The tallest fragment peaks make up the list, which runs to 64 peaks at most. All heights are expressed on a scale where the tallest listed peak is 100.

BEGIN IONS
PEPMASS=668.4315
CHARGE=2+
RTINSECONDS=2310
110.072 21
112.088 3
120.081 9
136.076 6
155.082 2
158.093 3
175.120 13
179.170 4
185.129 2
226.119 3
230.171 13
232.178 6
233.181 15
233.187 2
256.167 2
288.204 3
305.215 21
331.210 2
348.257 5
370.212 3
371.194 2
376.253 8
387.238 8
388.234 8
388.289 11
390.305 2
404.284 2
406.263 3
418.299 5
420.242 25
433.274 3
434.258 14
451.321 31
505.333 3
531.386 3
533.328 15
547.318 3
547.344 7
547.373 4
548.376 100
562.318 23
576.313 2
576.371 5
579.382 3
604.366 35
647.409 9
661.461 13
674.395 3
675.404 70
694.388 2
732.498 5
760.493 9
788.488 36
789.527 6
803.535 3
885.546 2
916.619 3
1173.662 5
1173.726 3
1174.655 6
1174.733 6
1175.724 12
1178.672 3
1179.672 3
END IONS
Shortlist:
- (tmtpro)-DLAAIPK(tmtpro): 0.50
- (tmtpro)-DLAALPK(tmtpro): 0.50
These differ only by I and L, which have the same mass.
Assigned peaks (first sequence): 548.376 -> y2; 675.404 -> b4; 788.488 -> b5; 604.366 -> b3; 451.321 -> y1; 420.242 -> b1; 305.215 -> whole tag; 533.328 -> b2; 661.461 -> y3; 647.409 -> a4; 760.493 -> a5; 732.498 -> y4; 576.371 -> a3; 803.535 -> y5; 505.333 -> a2; 916.619 -> y6; 885.546 -> b6; 185.129 -> internal LA; 256.167 -> internal LAA

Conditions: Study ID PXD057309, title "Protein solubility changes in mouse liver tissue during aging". Organism(s): Mus musculus. Recorded for this sample: run type: fraction series; material: liver; fraction: 48. Enzyme: trypsin. The instrument was Orbitrap Exploris 480, and the fragmentation method was HCD.